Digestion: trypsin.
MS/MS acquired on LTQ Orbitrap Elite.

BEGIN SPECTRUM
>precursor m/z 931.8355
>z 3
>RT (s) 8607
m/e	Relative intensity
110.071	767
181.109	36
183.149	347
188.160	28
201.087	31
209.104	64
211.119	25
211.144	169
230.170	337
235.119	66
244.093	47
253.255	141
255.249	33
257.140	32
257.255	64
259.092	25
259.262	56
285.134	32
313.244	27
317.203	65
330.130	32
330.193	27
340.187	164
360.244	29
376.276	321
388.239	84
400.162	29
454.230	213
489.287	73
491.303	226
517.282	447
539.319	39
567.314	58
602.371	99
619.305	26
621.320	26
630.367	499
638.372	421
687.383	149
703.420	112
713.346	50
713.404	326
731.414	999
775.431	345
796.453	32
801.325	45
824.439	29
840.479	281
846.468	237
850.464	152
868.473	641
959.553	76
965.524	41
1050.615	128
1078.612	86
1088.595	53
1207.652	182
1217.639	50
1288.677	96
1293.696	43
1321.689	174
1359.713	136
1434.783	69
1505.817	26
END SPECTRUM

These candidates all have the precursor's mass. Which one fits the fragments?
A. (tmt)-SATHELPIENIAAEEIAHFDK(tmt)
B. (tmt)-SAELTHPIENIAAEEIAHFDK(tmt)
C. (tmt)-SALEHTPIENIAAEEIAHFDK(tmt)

B: (tmt)-SAELTHPIENIAAEEIAHFDK(tmt).

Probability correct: 99%
Interpreted peaks:
b5: 731.41
imm(H): 110.07
b6: 868.47
b4: 630.37
b3: 517.28
y3: 638.37
int(PI-CO): 183.15
y4: 775.43
cleaved tag: 230.17
b5-H2O: 713.40
y1: 376.28
a6: 840.48
y5: 846.47
y2: 491.30
int(PIEN): 454.23
b9: 1207.65
b10: 1321.69
int(PI): 211.14
int(PIE): 340.19
b6-H2O: 850.46
y10: 1359.71
a8: 1050.62
a5: 703.42
a4: 602.37
y9: 1288.68
b8: 1078.61
b2: 388.24
y6: 959.55
a3: 489.29
b11: 1434.78
int(HP): 235.12
b1: 317.20
int(AH): 209.10
int(PIENI): 567.31
y7: 1088.60
y8: 1217.64
int(EN): 244.09
a10: 1293.70
b7: 965.52
int(AH-CO): 181.11
int(HF-CO): 257.14
int(AEE): 330.13
int(HF): 285.13
int(AE): 201.09
int(HFD): 400.16
a2: 360.24
b12: 1505.82
int(EE): 259.09